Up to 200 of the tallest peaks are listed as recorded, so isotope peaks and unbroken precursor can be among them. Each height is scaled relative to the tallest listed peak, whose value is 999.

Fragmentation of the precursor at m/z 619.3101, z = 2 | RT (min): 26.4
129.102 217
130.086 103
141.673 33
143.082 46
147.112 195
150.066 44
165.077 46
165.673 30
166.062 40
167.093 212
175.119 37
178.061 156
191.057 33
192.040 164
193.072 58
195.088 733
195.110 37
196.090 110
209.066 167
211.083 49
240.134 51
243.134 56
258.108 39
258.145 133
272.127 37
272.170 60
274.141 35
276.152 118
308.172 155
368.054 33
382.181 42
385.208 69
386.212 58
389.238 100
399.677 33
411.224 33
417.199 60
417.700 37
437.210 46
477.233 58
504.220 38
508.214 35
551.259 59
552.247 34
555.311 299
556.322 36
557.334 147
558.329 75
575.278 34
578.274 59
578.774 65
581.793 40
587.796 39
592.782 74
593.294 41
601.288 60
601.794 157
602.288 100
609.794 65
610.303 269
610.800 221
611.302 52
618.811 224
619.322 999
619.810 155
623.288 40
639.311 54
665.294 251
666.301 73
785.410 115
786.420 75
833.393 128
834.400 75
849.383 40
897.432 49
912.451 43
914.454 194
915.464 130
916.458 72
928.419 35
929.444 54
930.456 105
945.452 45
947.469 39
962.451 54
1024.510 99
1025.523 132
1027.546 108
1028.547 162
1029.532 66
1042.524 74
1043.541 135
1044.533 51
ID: GHLENNP[+15.9949]ALEK (0.70)
Neutral mass: 1236.606 Da
Ion assignments: 147.11 y1, 276.15 y2, 389.24 y3, 930.46 y8, 1043.54 y9, 195.09 b2, 308.17 b3, 437.21 b4, 551.26 b5, 665.29 b6, 849.38 b8, 962.45 b9, 129.10 y1-H2O, 130.09 y1-NH3, 258.15 y2-H2O, 555.31 y5-H2O, 912.45 y8-H2O, 1025.52 y9-H2O, 581.79 y10-H2O++, 945.45 b9-NH3, 167.09 a2, 610.30 prec-H2O++, 243.13 internal LE, 196.09 b2 13C, 610.80 prec-H2O++ 13C, 611.30 prec-H2O++ 13C2, 666.30 b6 13C

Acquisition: The sample was sourced from Cricetulus griseus. Recorded for this sample: strain: CHO-K1 (monoclonal antibody producing); material: cells; medium: SFM-II; treatment: 37 °C (no shift). Digestion enzyme: trypsin. Instrument used: Orbitrap Eclipse. Fragmentation used: HCD.